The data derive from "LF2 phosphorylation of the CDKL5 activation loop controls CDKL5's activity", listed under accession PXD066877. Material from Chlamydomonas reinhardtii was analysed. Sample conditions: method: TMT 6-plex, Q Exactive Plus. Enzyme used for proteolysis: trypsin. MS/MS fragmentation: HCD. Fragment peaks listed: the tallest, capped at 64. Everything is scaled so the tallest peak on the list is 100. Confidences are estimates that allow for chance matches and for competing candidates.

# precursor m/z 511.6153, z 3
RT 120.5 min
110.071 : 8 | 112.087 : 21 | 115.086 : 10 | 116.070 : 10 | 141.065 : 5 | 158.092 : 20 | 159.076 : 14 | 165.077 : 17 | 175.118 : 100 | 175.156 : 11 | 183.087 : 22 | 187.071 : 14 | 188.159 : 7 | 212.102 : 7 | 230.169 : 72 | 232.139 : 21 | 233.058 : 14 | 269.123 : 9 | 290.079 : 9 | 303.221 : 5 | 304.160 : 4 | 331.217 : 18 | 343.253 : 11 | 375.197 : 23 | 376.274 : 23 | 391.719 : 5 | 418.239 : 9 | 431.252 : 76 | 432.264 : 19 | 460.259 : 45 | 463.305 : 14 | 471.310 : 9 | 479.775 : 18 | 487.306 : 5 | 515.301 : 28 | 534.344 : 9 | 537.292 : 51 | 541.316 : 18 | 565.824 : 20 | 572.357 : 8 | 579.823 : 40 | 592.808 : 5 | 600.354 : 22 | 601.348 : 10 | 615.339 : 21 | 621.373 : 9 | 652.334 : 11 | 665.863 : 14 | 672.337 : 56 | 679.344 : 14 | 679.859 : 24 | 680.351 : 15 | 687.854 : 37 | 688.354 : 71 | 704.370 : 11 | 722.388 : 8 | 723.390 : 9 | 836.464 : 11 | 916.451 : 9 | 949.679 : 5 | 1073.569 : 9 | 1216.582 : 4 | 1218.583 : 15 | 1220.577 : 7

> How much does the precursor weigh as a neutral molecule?
1531.824 Da = 3 × (m/z − 1.00728).

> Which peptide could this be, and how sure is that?
[TMT6plex]-TEPDK[TMT6plex]EAER - 0.99

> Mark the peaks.
175.118 is y1; 431.252 is y5++; 230.169 is intact tag; 672.337 is b4; 537.292 is y7++; 460.259 is b2; 579.823 is b6++; 515.301 is b5++; 679.859 is b8++; 375.197 is y3; 615.339 is b7++; 112.087 is R-NH3 immonium; 158.092 is y1-NH3; 432.264 is a2; 331.217 is b1; 1073.569 is y7; 592.808 is y8-H2O++; 487.306 is int K[TMT6plex]E; 303.221 is a1; 304.160 is y2